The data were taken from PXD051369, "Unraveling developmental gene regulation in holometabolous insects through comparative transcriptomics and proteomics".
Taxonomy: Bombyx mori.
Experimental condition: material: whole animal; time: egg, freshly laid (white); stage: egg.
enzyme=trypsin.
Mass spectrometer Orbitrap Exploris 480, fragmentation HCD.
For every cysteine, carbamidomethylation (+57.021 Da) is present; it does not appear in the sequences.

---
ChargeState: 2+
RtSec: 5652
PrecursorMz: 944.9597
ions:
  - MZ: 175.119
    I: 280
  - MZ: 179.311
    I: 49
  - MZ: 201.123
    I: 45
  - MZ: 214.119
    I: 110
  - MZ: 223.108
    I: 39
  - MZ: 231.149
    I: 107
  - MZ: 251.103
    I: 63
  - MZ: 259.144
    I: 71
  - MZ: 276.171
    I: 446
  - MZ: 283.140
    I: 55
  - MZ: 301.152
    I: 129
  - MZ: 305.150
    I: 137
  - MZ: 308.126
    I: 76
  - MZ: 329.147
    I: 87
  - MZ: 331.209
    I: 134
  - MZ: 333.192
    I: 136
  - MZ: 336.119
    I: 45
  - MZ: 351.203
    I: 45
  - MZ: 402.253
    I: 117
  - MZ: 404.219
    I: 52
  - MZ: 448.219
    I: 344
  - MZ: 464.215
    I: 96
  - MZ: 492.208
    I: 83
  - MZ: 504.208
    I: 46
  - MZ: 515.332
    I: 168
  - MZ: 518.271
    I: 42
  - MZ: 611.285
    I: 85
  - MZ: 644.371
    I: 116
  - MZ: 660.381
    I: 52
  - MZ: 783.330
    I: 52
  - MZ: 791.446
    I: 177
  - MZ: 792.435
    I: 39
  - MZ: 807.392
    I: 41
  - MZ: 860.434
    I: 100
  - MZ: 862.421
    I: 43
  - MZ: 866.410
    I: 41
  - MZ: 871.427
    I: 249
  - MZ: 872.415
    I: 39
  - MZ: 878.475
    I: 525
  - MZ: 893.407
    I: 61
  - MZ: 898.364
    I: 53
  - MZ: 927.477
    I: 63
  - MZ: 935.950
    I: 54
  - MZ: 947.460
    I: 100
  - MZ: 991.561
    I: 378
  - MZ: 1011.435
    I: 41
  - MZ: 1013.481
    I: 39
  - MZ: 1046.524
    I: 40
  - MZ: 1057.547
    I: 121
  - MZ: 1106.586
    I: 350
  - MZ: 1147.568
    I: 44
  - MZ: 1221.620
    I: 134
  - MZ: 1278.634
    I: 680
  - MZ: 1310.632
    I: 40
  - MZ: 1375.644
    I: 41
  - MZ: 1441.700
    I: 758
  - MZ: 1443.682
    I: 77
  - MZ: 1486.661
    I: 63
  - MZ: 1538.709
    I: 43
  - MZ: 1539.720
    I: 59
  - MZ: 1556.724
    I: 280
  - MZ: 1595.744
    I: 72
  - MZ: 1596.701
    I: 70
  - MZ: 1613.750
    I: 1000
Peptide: FKGN[Deamidated]YGDDISFELAGVR
Match probability: 99%
Modified residues: deamidation on N4; Calculated mass: 1887.9003 Da; Precursor error: +2.4 ppm
Peak annotations: y1 (175.12), int. IS (201.12), b2-NH3 (259.14), b2 (276.17), int. KGN[Deamidated] (301.15), y3 (331.21), b3 (333.19), int. GN[Deamidated]Y (336.12), b4 (448.22), int. KGN[Deamidated]Y (464.22), y5 (515.33), b5 (611.29), y6 (644.37), b7 (783.33), y7 (791.45), y16-H2O++ (862.42), y16++ (871.43), y8 (878.48), b8 (898.36), prec-H2O++ (935.95), y9 (991.56), b9 (1011.44), y10 (1106.59), y11 (1221.62), y12 (1278.63), y13 (1441.70), y14-H2O (1538.71), y14-H2O iso1 (1539.72), y14 (1556.72), y15-H2O (1595.74), y15 (1613.75)